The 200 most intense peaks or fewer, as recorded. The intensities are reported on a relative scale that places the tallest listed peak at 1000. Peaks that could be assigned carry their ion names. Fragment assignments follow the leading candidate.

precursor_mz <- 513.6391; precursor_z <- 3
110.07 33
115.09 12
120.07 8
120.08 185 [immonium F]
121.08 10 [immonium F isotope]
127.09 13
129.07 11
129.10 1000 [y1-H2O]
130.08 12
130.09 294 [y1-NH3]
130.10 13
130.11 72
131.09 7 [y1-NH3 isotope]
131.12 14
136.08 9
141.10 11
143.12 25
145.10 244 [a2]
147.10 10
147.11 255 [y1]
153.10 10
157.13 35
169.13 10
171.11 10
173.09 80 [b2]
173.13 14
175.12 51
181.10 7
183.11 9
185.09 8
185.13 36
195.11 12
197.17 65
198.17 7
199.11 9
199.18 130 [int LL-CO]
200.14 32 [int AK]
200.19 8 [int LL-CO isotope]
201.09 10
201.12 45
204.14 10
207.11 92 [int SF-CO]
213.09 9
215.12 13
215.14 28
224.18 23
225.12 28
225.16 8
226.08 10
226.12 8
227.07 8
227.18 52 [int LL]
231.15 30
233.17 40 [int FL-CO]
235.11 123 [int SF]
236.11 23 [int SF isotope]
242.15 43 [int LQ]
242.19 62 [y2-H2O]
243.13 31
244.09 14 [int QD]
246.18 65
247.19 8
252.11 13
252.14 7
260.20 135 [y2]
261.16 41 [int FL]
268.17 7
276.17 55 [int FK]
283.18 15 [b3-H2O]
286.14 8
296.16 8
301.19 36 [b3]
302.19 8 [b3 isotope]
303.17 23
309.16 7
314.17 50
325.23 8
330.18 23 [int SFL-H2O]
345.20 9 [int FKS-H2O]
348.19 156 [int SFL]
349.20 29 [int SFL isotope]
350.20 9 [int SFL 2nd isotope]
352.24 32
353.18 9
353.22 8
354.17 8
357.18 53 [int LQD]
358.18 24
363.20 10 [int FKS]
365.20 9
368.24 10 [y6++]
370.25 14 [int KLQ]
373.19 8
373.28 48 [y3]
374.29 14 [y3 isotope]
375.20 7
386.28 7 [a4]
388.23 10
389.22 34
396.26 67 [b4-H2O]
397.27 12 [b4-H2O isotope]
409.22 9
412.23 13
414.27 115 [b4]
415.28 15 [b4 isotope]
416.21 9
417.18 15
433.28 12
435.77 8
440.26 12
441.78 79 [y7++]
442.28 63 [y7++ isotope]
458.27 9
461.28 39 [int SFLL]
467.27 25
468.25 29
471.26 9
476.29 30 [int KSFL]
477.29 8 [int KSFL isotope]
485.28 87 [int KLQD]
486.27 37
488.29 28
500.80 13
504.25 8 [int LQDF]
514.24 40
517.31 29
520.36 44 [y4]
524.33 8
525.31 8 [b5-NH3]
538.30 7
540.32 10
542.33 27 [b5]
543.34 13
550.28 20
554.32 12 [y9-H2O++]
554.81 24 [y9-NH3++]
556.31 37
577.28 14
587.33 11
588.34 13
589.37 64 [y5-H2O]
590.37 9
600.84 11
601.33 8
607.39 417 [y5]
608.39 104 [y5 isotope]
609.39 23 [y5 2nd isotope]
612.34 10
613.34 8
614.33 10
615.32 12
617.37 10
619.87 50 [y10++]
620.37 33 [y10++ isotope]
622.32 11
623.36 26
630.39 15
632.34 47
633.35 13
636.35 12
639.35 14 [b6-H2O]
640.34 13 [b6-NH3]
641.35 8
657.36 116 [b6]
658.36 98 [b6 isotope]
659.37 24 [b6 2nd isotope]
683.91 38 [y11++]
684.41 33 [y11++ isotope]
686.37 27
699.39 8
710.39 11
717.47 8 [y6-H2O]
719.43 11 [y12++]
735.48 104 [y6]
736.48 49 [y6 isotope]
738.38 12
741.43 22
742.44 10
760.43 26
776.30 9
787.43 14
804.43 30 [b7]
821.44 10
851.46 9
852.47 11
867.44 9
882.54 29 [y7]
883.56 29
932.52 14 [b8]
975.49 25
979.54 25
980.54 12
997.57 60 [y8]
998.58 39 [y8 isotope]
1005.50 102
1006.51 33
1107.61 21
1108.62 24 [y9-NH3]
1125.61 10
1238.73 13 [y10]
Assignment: TAKLQDFKSFLLK
Estimated confidence: almost certain
Runners-up: none in contention
Modifications: none | Formula: C73H119N17O19 | Precursor mass error: +5.6 ppm | Bond coverage: 12 of 12 | Taxon: Homo sapiens | Observed mass: 1537.895 Da

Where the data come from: The biological source of the sample is Homo sapiens. Protein cleavage by trypsin. Fragmentation technique: HCD.